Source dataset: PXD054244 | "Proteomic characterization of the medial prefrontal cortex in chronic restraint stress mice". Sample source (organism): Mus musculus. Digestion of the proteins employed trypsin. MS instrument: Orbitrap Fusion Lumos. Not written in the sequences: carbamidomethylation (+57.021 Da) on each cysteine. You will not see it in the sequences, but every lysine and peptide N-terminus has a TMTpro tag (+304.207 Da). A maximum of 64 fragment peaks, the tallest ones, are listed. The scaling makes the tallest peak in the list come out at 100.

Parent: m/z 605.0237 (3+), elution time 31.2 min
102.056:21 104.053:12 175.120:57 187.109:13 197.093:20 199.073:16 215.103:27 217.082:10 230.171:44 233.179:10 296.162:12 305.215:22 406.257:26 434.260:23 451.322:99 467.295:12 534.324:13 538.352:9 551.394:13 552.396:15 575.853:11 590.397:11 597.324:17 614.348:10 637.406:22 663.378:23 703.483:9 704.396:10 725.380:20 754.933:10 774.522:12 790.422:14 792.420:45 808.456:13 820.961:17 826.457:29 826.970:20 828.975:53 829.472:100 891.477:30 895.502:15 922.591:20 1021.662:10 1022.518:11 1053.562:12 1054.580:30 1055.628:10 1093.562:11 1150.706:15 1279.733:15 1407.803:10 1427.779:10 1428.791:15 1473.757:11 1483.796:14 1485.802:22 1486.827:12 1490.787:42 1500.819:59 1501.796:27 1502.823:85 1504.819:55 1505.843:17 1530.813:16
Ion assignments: [(175.120, "y1"), (792.420, "b4"), (891.477, "b5"), (406.257, "b1"), (663.378, "b3"), (305.215, "intact tag"), (102.056, "immonium E"), (922.591, "y5"), (1150.706, "y7"), (1279.733, "y8"), (534.324, "b2"), (104.053, "immonium M"), (774.522, "y4-NH3"), (575.853, "y7++"), (1093.562, "b7"), (1022.518, "b6"), (590.397, "y2-NH3"), (1407.803, "y9"), (1021.662, "y6"), (704.396, "y9++"), (703.483, "y3-NH3")]
Possible identities:
1. TQEEVMALKR (99%)
Monoisotopic mass: 1812.0424 Da
Cleavages seen: 8 of 9
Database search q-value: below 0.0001
Protein's organism: Mus musculus